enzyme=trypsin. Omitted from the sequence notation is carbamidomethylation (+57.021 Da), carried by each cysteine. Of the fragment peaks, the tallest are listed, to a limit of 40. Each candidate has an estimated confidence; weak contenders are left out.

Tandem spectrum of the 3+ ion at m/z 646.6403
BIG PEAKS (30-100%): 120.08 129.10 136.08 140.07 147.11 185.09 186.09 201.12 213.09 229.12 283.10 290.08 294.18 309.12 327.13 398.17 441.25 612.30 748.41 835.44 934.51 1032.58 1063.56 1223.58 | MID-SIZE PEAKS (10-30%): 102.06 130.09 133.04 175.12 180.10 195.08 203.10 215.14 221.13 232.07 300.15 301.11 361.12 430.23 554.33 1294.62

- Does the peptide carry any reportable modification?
  No, none to report.

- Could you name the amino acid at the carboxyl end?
  Lysine, written K.

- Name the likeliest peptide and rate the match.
  ETNADLACEVSGHIFFK, high

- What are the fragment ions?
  {"102.06": "a1", "120.08": "immonium F", "129.10": "y1-H2O", "130.09": "y1-NH3", "133.04": "immonium C(cam)", "147.11": "y1", "186.09": "int NA", "201.12": "int DL-CO", "203.10": "a2", "213.09": "b2-H2O", "221.13": "y3++", "229.12": "int DL", "232.07": "int AC", "290.08": "int CE", "294.18": "y2", "300.15": "int ADL", "301.11": "int NAD", "327.13": "b3-H2O", "361.12": "int ACE", "398.17": "b4-H2O", "441.25": "y3", "554.33": "y4", "612.30": "y10++", "748.41": "y6", "835.44": "y7", "934.51": "y8", "1063.56": "y9", "1223.58": "y10", "1294.62": "y11"}

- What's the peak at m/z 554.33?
  The ion y4 accounts for m/z 554.33: the last 4 residues (IFFK), charge 1+.

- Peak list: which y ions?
  y1, y2, y3, y4, y6, y7, y8, y9, y10 and y11.

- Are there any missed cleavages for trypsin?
  Missed cleavages: none.